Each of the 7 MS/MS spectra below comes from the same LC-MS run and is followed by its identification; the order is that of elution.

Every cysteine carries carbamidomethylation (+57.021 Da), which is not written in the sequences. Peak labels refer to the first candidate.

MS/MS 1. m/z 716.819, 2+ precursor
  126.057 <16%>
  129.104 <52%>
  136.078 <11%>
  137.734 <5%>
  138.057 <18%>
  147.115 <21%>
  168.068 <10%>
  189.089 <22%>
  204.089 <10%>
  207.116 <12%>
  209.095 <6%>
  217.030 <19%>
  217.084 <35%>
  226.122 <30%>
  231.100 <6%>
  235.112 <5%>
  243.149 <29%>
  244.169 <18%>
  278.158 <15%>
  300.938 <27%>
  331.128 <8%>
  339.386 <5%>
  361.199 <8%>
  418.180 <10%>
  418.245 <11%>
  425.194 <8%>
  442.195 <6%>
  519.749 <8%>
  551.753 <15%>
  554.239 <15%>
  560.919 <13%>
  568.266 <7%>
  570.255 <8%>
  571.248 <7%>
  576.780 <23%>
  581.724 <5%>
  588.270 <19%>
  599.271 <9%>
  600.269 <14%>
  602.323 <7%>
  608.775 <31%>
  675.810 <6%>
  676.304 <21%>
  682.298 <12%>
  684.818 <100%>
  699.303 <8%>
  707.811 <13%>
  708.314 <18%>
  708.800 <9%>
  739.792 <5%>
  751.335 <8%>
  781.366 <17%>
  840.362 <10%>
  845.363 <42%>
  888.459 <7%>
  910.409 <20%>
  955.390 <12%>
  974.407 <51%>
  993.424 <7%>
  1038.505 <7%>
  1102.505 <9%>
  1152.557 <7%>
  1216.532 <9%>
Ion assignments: 684.82 precursor-CH4SO(2+), 129.10 y1-H2O, 974.41 y7, 845.36 y6, 217.08 b2, 608.78 y9(2+), 576.78 y9-CH4SO(2+), 189.09 a2, 147.12 y1, 910.41 y7-CH4SO, 588.27 b5, 708.31 precursor-H2O(2+) M+1, 781.37 y6-CH4SO, 551.75 y8(2+), 554.24 y4, 278.16 y2, 600.27 y9-NH3(2+), 707.81 precursor-H2O(2+), 682.30 y5, 136.08 imm. Y, 1102.51 y8, 570.26 b5-H2O, 751.34 b6, 331.13 b3, 425.19 y3, 571.25 b5-NH3, 1038.51 y8-CH4SO, 442.20 b4-NH3
Ranked matches:
- SENKEYQEM(+15.99)MK - 0.98

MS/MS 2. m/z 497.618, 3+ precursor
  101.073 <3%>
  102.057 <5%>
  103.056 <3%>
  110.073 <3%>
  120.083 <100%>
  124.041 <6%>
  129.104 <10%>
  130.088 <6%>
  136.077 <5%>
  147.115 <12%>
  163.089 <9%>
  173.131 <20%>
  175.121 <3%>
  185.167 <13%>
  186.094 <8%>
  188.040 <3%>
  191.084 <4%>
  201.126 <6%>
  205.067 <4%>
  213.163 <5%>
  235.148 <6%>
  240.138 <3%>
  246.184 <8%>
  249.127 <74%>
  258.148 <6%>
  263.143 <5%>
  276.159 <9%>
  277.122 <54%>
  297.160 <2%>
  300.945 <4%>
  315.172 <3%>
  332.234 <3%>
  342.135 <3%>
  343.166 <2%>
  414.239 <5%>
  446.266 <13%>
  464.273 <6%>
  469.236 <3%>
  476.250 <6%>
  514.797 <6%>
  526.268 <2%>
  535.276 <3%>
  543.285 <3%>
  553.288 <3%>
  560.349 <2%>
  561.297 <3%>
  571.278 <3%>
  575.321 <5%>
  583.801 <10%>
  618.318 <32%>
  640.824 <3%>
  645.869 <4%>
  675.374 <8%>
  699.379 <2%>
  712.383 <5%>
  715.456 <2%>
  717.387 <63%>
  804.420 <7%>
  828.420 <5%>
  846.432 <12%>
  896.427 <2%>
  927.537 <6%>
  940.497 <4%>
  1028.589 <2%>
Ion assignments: 173.13 a2, 464.27 y8(2+), 927.54 y8, 514.80 y9(2+), 201.13 b2, 136.08 imm. Y, 102.06 imm. E, 645.87 y11(2+), 175.12 y1, 1028.59 y9, 715.46 y6
Ranked matches:
- TVYVTPDKELVAR - 0.90

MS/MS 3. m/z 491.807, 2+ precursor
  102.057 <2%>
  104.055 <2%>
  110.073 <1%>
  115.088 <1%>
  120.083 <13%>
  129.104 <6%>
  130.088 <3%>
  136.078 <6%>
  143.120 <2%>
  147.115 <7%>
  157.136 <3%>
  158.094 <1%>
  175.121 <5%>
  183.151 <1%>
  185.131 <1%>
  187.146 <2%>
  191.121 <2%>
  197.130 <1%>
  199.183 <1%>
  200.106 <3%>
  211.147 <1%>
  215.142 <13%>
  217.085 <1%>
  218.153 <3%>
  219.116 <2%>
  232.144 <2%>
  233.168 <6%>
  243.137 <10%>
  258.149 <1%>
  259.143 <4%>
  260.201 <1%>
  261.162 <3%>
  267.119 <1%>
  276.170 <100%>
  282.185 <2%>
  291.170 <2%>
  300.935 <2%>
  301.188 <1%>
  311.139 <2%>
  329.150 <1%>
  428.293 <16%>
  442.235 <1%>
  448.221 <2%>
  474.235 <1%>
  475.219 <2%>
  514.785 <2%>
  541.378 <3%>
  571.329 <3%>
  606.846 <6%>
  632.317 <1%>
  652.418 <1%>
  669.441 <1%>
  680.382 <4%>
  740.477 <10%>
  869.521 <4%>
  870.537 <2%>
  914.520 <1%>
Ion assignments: 428.29 y4, 215.14 a2, 740.48 y7, 243.14 b2, 147.12 y1, 129.10 y1-H2O, 869.52 y8, 130.09 y1-NH3, 218.15 y2, 541.38 y5, 282.19 internal PIA, 311.14 internal EAQ-H2O, 102.06 imm. E, 329.15 internal EAQ, 669.44 y6, 652.42 y6-NH3, 442.24 b4
Ranked matches:
- IEAQIPIAK - 0.99

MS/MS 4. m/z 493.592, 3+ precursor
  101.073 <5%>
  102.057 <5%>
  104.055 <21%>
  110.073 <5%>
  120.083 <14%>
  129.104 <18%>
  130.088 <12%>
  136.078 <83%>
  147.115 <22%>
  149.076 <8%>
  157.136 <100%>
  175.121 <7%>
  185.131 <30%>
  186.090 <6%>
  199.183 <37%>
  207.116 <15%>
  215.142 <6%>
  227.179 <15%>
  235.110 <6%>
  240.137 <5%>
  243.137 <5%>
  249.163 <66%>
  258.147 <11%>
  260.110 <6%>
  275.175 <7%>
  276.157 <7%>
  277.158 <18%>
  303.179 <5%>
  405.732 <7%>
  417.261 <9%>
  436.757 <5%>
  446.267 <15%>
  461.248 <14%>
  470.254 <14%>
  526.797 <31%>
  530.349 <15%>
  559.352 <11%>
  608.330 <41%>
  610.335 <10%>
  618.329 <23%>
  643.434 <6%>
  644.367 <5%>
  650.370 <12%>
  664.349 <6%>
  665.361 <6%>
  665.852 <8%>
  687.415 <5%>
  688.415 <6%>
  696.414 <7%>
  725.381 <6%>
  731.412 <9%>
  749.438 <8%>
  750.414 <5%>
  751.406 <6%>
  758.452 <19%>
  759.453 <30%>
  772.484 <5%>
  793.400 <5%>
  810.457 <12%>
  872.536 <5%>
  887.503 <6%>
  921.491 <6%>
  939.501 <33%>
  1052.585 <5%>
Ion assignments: 147.12 y1, 104.06 imm. M, 129.10 y1-H2O, 530.35 y4, 120.08 imm. F, 130.09 y1-NH3, 610.34 y10(2+), 417.26 y3, 665.85 y11-NH3(2+), 643.43 y5, 665.36 y11-H2O(2+), 260.11 b2, 887.50 y7, 772.48 y6, 101.07 imm. Q, 102.06 imm. E
Ranked matches:
- MQANFDEIINRK - 0.90

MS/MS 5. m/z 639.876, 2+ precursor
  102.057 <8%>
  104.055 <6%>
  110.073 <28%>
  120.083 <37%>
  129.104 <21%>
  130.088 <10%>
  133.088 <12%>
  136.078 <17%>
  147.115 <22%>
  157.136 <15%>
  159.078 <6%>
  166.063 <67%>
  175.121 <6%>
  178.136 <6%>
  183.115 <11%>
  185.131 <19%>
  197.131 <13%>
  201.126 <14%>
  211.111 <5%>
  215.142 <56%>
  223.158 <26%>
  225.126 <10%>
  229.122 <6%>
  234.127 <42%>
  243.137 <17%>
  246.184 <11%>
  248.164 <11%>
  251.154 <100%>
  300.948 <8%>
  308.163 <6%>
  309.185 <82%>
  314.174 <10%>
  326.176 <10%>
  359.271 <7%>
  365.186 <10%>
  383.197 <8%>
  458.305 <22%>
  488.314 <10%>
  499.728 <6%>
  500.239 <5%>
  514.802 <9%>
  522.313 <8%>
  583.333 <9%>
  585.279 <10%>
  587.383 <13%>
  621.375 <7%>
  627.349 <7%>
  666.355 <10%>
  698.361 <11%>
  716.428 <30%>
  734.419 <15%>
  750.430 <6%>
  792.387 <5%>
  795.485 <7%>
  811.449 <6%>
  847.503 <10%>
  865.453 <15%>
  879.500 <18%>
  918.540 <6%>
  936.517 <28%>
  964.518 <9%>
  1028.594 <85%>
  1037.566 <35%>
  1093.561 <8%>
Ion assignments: 251.15 b2, 1028.59 y9, 110.07 imm. H, 223.16 a2, 147.12 y1, 129.10 y1-H2O, 201.13 y2-NH3, 698.36 internal PMLNEI, 585.28 internal PMLNE, 130.09 y1-NH3, 583.33 y10(2+), 514.80 y9(2+), 102.06 imm. E, 104.06 imm. M
Ranked matches:
- IHPMLNEILAK - 0.90
Probable second peptide in the scan: LTHQSMDNAALFEPITK (3+), giving 215.14 b2, 248.16 y2, 458.31 y4, 734.42 y6, 847.50 y7, 918.54 y8

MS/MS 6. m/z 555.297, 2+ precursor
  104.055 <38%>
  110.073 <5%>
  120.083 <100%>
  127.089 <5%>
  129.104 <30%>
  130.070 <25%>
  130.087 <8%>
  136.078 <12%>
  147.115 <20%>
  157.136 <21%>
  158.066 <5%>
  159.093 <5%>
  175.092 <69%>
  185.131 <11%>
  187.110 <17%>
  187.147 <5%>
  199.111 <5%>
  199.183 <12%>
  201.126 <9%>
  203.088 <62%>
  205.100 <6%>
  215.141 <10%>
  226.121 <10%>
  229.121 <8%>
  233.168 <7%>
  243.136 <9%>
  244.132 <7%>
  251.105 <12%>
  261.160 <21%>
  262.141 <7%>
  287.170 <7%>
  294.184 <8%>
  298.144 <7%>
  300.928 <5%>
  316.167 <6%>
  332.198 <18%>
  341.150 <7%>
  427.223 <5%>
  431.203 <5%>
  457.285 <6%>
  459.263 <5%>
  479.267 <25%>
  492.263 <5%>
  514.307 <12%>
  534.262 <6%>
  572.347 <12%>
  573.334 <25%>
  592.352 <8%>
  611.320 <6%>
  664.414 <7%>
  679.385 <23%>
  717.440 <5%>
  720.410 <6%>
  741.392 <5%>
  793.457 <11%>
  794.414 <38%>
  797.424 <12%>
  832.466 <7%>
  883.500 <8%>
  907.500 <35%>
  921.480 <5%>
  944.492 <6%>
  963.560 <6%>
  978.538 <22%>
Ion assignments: 120.08 imm. F, 175.09 a2, 203.09 b2, 794.41 y7, 104.06 imm. M, 907.50 y8, 129.10 y1-H2O, 479.27 y4, 679.39 y6, 978.54 y9, 261.16 y2, 157.14 internal AL-CO, 147.12 y1, 332.20 y3, 185.13 internal AL, 201.13 internal SI, 130.09 y1-NH3, 229.12 internal LD, 592.35 y5, 244.13 y2-NH3, 431.20 b4
Ranked matches:
- MALDSIFANK - 0.99

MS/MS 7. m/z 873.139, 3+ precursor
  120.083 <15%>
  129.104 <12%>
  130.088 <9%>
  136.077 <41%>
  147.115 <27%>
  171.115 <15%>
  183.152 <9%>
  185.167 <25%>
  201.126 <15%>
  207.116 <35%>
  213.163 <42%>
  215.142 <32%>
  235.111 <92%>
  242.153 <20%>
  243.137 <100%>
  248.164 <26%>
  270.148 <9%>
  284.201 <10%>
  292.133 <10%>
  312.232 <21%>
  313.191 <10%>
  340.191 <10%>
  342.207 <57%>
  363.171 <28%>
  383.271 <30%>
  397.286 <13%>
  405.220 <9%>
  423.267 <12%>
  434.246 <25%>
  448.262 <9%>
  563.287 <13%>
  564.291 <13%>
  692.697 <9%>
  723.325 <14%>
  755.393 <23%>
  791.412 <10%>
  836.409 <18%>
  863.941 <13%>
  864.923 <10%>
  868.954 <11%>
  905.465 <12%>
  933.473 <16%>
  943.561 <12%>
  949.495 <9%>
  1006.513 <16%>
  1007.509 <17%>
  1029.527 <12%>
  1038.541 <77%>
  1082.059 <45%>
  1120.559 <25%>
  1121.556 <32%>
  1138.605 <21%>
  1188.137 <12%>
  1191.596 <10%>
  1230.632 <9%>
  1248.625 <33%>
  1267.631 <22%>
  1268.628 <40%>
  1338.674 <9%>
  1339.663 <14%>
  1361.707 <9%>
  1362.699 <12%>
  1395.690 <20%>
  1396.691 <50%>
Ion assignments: 243.14 b2, 1038.54 y18(2+), 342.21 b3, 1082.06 y19(2+), 136.08 imm. Y, 215.14 a2, 147.12 y1, 1138.61 y20(2+), 933.47 y16(2+), 1188.14 y21(2+), 423.27 y3, 129.10 y1-H2O, 868.95 y15(2+), 1191.60 y10-NH3, 340.19 internal PIE, 130.09 y1-NH3
Ranked matches:
- LEVLSPIEGITQEEQEKGVDYIK - 0.90

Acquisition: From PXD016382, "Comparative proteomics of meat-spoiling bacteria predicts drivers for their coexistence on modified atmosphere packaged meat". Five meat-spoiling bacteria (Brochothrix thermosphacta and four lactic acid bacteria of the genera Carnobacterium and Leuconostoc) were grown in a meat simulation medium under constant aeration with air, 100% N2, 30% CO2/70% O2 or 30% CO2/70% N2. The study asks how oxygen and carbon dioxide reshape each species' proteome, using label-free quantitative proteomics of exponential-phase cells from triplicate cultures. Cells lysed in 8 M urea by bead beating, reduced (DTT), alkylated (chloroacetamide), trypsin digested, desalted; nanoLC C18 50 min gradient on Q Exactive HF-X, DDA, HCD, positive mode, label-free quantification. Conditions of this sample: material: bacterial cells; medium: meat simulation medium; time: exponential growth phase. The digest was prepared with trypsin. Acquired on Q Exactive HF-X with HCD.